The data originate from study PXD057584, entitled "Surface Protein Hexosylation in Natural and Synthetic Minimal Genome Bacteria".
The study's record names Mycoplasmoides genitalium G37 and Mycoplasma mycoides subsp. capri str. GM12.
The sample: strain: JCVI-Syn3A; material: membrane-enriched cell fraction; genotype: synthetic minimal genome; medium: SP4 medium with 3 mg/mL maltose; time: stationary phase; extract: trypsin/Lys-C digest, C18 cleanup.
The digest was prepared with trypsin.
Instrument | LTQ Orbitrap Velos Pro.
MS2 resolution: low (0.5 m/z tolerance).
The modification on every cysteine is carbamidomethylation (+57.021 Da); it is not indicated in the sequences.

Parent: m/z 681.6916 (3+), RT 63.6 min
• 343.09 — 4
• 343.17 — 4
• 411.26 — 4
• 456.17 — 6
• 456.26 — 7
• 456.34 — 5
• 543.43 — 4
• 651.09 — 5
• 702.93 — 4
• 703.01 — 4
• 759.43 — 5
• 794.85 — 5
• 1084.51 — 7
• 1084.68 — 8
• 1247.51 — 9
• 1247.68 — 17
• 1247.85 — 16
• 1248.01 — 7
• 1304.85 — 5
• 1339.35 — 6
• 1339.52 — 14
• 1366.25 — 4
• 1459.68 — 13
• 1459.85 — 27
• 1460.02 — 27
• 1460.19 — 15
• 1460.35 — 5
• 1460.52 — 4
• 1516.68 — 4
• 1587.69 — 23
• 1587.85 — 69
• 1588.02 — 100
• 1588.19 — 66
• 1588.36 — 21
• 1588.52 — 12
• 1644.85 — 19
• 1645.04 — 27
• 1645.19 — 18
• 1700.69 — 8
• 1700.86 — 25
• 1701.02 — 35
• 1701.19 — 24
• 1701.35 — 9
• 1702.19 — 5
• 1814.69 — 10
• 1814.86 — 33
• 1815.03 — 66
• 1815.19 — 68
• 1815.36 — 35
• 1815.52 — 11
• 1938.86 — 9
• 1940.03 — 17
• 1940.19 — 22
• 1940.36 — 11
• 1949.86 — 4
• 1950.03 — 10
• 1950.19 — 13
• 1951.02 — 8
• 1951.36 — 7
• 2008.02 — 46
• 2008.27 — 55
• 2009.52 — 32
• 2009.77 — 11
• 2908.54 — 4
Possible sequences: unidentified